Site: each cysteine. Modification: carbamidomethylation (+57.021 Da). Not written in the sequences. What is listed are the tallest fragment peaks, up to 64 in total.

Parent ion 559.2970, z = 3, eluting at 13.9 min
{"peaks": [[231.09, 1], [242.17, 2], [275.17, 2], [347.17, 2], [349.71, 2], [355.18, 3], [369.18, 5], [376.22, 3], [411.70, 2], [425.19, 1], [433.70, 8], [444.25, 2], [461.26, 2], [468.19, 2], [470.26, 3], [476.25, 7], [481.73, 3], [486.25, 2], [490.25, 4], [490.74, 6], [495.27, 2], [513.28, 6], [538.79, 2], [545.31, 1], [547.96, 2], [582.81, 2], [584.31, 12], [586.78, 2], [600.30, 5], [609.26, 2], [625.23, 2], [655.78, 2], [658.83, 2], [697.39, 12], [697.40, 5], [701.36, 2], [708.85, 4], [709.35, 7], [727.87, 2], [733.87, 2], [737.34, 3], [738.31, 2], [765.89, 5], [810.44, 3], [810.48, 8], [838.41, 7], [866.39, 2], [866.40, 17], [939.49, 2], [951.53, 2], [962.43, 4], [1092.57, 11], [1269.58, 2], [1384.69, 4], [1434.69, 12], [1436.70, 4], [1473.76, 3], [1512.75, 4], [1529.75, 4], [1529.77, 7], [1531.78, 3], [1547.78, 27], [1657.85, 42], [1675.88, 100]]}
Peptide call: KLENDHEIIAHTAGK [0.99]
Precursor mass error: +0.1 ppm | Share of listed intensity explained: 65% | Order taken from the database: E3-D5, A13-G14
Fragment matches:
275.17	y3
376.22	y4
513.28	y5
584.31	y6
697.40	y7
810.48	y8
470.26	y9++
538.79	y10++
1434.69	y13
1547.78	y14
600.30	b5
369.18	b6++
866.40	b7
433.70	b7++
490.25	b8++
1092.57	b9
701.36	b12++
1529.77	b14
495.27	y5-H2O
461.26	y9-H2O++
708.85	y13-H2O++
765.89	y14-NH3++
425.19	b7-NH3++
481.73	b8-NH3++
1384.69	b12-NH3
727.87	b13-H2O++
1512.75	b14-NH3
838.41	a7
1675.88	precursor

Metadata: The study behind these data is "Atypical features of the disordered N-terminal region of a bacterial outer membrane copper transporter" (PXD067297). Species of origin: Caulobacter vibrioides NA1000. Cleaved with trypsin. Note that the instrument was timsTOF Pro.